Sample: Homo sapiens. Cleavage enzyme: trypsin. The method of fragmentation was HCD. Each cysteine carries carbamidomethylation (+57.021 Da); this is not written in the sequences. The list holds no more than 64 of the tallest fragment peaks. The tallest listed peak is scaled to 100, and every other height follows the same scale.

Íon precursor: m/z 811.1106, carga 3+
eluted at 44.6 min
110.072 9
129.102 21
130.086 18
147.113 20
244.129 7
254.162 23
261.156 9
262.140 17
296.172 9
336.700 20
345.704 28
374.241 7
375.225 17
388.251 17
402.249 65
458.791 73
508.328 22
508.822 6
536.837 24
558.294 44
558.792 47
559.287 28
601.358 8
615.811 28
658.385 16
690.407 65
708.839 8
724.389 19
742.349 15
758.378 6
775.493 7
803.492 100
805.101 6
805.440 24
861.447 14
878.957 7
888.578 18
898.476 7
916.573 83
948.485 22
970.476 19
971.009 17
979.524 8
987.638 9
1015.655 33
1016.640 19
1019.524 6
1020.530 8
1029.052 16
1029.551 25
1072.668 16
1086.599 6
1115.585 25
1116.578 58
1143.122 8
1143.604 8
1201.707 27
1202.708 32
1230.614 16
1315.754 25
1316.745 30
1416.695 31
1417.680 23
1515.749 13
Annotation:
m/z 147.11: y1+ +K
m/z 262.14: y2+ +N(+0.98)
m/z 375.23: y3+ +L
m/z 724.39: y6+ +SYV
m/z 861.45: y7+ +H
m/z 948.49: y8+ +S
m/z 1019.52: y9+ +A
m/z 1116.58: y10+ +P
m/z 558.79: y10++
m/z 1230.61: y11+ +N
m/z 615.81: y11++
m/z 1416.70: y13+ +GE
m/z 708.84: y13++
m/z 1515.75: y14+ +V
m/z 758.38: y14++
m/z 254.16: b2+ +RP
m/z 296.17: b5++ +HLS
m/z 690.41: b6+ +V
m/z 345.70: b6++
m/z 803.49: b7+ +I
m/z 402.25: b7++
m/z 916.57: b8+ +L
m/z 458.79: b8++
m/z 1015.66: b9+ +V
m/z 508.33: b9++
m/z 1072.67: b10+ +G
m/z 536.84: b10++
m/z 1201.71: b11+ +E
m/z 601.36: b11++
m/z 1315.75: b12+ +N
m/z 658.39: b12++
m/z 979.52: b18++
m/z 1029.05: b19++ +V
m/z 1143.12: b21++ +LN(+0.98)
m/z 129.10: y1-H2O+
m/z 130.09: y1-NH3+
m/z 244.13: y2-H2O+
m/z 336.70: b6-H2O++
m/z 971.01: b18-NH3++
m/z 1020.53: b19-NH3++
m/z 775.49: a7+
m/z 888.58: a8+
m/z 805.10: precursor-H2O+++
m/z 805.44: precursor-NH3+++
m/z 110.07: imm H
m/z 1029.55: b19++ M+1
m/z 1202.71: b11+ M+1
Putative IDs:
1) RPHLSVILVGENPASHSYVLN(+0.98)K - near certain
Calculated mass: 2430.3019 Da; Share of listed intensity explained: 81%; Cleavages seen: 17 of 21; Protein match: Bifunctional methylenetetrahydrofolate dehydrogenase/cyclohydrolase, mitochondrial (MTHFD2, P13995); Position in protein: 67-88